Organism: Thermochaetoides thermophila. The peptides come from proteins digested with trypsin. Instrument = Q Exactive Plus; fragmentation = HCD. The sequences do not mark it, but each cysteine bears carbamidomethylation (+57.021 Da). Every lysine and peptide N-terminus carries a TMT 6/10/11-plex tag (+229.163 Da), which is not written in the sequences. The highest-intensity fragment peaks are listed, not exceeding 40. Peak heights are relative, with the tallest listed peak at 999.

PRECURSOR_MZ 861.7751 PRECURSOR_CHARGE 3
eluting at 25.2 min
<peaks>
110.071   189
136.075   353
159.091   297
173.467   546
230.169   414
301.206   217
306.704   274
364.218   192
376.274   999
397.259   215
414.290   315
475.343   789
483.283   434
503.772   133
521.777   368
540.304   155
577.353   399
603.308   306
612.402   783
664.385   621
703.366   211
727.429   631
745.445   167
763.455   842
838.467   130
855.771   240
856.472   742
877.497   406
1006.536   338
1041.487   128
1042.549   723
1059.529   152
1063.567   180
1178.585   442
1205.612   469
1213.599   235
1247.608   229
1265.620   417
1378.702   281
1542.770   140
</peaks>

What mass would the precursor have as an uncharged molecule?
It is 2582.303 Da, since (m/z − 1.00728) × 3 gives that value.

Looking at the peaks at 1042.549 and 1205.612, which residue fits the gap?
The spacing comes out at 163.063. That corresponds to tyrosine (Y), residue mass 163.063.

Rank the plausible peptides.
AIYSVNEGN(+0.98)SLYWEDHVK, probability 0.99

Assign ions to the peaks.
y1 = 376.274, b5 = 763.455, y2 = 475.343, y3 = 612.402, y5 = 856.472, y6 = 1042.549, y4 = 727.429, b4 = 664.385, y7 = 1205.612, b9 = 1178.585, b10 = 1265.620, cleaved tag = 230.169, b6 = 877.497, b3 = 577.353, y6²⁺ = 521.777, Y immonium = 136.075, b7 = 1006.536, b2 = 414.290, y7²⁺ = 603.308, W immonium = 159.091, b11 = 1378.702, y3²⁺ = 306.704, precursor-H2O³⁺ = 855.771, b10-H2O = 1247.608, b1 = 301.206, y9²⁺ = 703.366, y4²⁺ = 364.218, H immonium = 110.071, b8 = 1063.567, b5-H2O = 745.445, y5-H2O = 838.467